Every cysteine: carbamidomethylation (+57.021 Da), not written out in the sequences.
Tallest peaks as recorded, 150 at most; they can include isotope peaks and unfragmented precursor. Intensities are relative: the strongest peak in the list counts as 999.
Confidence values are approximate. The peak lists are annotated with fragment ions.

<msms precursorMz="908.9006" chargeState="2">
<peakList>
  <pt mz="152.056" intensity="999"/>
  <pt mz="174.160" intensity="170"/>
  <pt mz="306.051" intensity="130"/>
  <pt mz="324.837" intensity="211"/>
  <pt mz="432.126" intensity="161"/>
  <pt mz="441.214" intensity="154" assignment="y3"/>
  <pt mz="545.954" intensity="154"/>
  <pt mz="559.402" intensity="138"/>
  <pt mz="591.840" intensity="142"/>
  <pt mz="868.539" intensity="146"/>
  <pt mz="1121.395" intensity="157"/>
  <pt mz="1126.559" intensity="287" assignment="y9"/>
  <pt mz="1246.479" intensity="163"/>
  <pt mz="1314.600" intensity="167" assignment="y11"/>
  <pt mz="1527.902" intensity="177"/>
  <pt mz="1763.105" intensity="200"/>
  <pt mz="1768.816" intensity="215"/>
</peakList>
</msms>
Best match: NSDDATSSEQVLEMYK
P(correct): 0.60
Next best: something else - 0.40

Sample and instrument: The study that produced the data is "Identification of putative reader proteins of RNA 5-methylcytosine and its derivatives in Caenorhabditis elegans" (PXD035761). Sample source (organism): Caenorhabditis elegans. Sample details: material: whole worm lysate, RNA bait pulldown; time: gravid adult; medium: NGM plates with E. coli HB101. Cleaved with trypsin. The instrument used was Q Exactive. Fragment peaks have been charge-reduced to 1+ wherever their charge could be determined.